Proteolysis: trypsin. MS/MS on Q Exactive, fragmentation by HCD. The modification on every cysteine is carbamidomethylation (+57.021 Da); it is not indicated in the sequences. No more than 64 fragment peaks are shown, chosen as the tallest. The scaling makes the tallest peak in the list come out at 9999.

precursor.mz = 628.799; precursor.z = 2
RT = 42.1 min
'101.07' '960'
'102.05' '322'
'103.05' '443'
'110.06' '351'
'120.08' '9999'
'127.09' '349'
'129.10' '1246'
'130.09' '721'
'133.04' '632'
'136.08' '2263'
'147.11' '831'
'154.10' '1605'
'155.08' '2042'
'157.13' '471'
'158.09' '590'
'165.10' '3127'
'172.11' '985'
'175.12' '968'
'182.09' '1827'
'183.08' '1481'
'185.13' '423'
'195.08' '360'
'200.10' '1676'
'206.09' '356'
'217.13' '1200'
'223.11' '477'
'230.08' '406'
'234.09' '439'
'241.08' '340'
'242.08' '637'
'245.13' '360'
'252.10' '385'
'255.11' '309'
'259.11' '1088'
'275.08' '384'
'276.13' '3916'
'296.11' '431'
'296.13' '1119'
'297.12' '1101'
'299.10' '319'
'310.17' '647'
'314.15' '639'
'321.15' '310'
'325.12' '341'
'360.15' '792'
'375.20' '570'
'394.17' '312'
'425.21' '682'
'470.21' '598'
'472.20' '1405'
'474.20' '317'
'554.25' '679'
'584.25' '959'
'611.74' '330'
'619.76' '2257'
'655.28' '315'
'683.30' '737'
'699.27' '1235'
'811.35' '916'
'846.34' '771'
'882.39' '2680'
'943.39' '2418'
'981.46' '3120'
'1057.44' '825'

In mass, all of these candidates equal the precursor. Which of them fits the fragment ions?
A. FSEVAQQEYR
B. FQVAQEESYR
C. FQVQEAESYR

FQVAQEESYR, labeled B. Matched b and y fragment ions: 1 for A, 9 for B and 7 for C.

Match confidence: 99%
Ions assigned: {"imm. F": 120.08, "b2": 276.13, "y8": 981.46, "y7": 882.39, "imm. Y": 136.08, "internal AQ": 200.10, "b2-NH3": 259.11, "internal AQ-CO": 172.11, "y1": 175.12, "imm. Q": 101.07, "y6": 811.35, "y5": 683.30, "y3": 425.21, "y4": 554.25, "y1-NH3": 158.09, "b3": 375.20, "imm. E": 102.05, "y2-NH3": 321.15}